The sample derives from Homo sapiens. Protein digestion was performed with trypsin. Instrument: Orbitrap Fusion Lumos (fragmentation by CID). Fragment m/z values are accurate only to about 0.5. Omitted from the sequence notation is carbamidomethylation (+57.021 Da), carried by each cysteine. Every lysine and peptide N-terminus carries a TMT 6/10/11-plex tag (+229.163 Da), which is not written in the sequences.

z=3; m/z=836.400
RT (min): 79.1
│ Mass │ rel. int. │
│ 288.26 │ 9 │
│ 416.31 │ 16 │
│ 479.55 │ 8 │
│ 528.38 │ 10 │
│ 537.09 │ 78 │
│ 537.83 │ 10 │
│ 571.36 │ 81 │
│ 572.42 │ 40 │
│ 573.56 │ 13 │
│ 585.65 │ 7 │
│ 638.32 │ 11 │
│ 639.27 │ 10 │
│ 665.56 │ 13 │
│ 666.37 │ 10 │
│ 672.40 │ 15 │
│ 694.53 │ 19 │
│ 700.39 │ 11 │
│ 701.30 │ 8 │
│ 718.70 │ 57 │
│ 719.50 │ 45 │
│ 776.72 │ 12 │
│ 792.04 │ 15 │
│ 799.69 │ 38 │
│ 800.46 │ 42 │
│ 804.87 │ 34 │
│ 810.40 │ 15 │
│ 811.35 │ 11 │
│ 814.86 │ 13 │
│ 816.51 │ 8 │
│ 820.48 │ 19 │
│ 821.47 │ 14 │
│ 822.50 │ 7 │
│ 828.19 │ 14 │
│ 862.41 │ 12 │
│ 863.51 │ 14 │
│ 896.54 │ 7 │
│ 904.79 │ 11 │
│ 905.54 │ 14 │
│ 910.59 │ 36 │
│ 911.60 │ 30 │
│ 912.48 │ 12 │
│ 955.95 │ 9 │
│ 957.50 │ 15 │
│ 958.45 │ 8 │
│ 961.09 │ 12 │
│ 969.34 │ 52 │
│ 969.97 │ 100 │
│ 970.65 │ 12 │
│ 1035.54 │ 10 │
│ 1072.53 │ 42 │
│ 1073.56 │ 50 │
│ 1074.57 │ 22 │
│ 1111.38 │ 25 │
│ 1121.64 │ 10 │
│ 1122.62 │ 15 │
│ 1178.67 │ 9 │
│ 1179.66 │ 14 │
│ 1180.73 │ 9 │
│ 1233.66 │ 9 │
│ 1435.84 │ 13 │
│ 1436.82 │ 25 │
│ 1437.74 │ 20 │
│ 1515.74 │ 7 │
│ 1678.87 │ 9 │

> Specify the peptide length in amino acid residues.
20 residues in total.

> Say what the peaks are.
y(2) at 288.26, y(5) at 571.36, y(6) at 700.39, y(8) at 910.59, y(10) at 1121.64, y(11) at 1178.67, y(13) at 1435.84, y(13)++ at 718.70, b(5) at 820.48, b(6) at 957.50, b(6)++ at 479.55, b(7) at 1072.53, b(7)++ at 537.09, b(8)++ at 585.65, b(9)++ at 665.56, b(12)++ at 799.69, b(14)++ at 904.79, b(15)++ at 969.34, y(5) isotope at 572.42, b(6) isotope at 958.45

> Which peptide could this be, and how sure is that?
LSCTEHDPCGPNPLEPGEIR 0.99

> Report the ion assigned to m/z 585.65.
The peak at m/z 585.65 belongs to b(8)++, i.e. the first 8 residues (LSCTEHDP), charge 2+.

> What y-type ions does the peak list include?
y2, y5, y6, y8, y10, y11 and y13.

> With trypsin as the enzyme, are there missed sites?
No, none.

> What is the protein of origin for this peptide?
Histone-lysine N-methyltransferase, H3 lysine-36 specific (NSD1, Q96L73), residues 2200 to 2219.